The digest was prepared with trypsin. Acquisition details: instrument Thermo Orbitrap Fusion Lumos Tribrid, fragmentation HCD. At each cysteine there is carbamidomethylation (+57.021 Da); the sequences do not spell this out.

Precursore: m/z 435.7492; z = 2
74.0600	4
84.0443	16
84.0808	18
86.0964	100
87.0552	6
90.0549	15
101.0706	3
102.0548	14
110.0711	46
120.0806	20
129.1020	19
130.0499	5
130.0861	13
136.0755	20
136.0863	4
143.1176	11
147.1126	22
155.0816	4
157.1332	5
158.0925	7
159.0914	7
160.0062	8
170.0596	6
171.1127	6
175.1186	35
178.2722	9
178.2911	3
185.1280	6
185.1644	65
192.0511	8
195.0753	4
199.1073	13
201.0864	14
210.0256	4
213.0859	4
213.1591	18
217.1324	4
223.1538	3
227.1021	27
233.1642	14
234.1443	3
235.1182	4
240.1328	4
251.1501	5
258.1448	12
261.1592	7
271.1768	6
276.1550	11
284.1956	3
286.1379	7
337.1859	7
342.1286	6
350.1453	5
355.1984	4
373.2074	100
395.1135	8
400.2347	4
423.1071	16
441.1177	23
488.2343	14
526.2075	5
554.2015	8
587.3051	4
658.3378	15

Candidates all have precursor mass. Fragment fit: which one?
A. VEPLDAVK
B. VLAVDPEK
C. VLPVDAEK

(B)

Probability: 99%
Assigned peaks:
  373.21 y3
  86.10 immonium L/I
  185.16 a2
  227.10 int PE
  147.11 y1
  129.10 y1-H2O
  213.16 b2
  84.08 immonium K-NH3
  84.04 immonium E-H2O
  658.34 y6
  488.23 y4
  102.05 immonium E
  130.09 y1-NH3
  199.11 int PE-CO
  258.14 y2-H2O
  143.12 int AV-CO
  276.16 y2
  286.14 int AVD
  342.13 int DPE
  171.11 int AV
  185.13 int LA
  157.13 int LA-CO
  213.09 int DP
  587.31 y5
  355.20 y3-H2O
  284.20 b3